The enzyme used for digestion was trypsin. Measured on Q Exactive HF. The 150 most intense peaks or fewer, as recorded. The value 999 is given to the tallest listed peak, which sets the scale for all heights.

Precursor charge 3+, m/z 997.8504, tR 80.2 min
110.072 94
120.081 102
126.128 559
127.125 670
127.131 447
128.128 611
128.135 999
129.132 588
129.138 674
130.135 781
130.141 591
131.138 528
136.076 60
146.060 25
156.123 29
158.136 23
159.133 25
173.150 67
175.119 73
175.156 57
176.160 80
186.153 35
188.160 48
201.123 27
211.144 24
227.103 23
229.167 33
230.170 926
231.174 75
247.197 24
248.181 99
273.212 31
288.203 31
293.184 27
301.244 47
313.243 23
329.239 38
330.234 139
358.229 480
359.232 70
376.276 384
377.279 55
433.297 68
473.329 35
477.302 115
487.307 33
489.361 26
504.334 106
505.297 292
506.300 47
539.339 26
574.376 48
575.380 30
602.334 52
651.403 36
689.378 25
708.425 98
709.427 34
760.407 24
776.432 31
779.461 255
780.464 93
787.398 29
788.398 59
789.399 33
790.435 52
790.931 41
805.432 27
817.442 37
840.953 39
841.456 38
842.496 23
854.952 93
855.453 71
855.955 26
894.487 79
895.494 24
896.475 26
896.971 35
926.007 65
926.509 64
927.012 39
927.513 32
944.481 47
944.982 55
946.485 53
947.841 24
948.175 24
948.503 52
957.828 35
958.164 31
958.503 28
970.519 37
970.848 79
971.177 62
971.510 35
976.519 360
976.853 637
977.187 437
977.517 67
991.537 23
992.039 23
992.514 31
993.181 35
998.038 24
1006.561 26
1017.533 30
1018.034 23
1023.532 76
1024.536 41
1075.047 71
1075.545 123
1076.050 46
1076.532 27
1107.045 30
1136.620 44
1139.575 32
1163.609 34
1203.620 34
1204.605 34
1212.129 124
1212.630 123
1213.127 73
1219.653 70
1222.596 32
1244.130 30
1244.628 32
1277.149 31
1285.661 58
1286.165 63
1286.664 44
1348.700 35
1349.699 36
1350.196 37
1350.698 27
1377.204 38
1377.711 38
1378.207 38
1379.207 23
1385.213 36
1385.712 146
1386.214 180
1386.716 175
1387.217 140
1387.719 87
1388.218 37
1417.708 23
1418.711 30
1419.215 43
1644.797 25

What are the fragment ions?
y1 = 376.276; y2 = 504.334; y3 = 651.403; y4 = 708.425; y5 = 779.461; y6 = 894.487; y7 = 1023.532; y8 = 1136.620; y17^2 = 1244.130; b1 = 358.229; b2 = 505.297; b4 = 689.378; b5 = 817.442; b6 = 946.485; b8 = 1222.596; b9^2 = 790.435; b10^2 = 854.952; b14^2 = 1107.045; y2-NH3 = 487.307; y9-CH4SO = 1219.653; y10-CH4SO = 1348.700; y17-CH4SO^2 = 1212.129; a1 = 330.234; a2 = 477.302; precursor-CH4SO^3 = 976.519; F immonium = 120.081; cleaved tag = 230.170; reporter = 126.128; reporter = 127.125; reporter = 127.131; reporter = 128.128; reporter = 128.135; reporter = 129.132; reporter = 129.138; reporter = 130.135; reporter = 130.141; reporter = 131.138; cleaved tag M+1 = 231.174; b1 M+1 = 359.232; y1 M+1 = 377.279; b2 M+1 = 506.300; y4 M+1 = 709.427; y5 M+1 = 780.464; b9^2 M+1 = 790.931; b10^2 M+1 = 855.453; b10^2 M+2 = 855.955; y6 M+1 = 895.494; precursor-CH4SO^3 M+1 = 976.853; precursor-CH4SO^3 M+2 = 977.187; precursor-CH4SO^3 M+3 = 977.517; y7 M+1 = 1024.536; y17-CH4SO^2 M+1 = 1212.630; y17-CH4SO^2 M+2 = 1213.127; y17^2 M+1 = 1244.628; y10-CH4SO M+1 = 1349.699; y10-CH4SO M+2 = 1350.698

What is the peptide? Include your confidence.
[TMT6plex]-QFPSQEEFK[TMT6plex]EM[Oxidation]IEDAGFQK[TMT6plex] 0.99

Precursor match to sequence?
The error is -0.3 ppm, given a calculated m/z of 997.8507.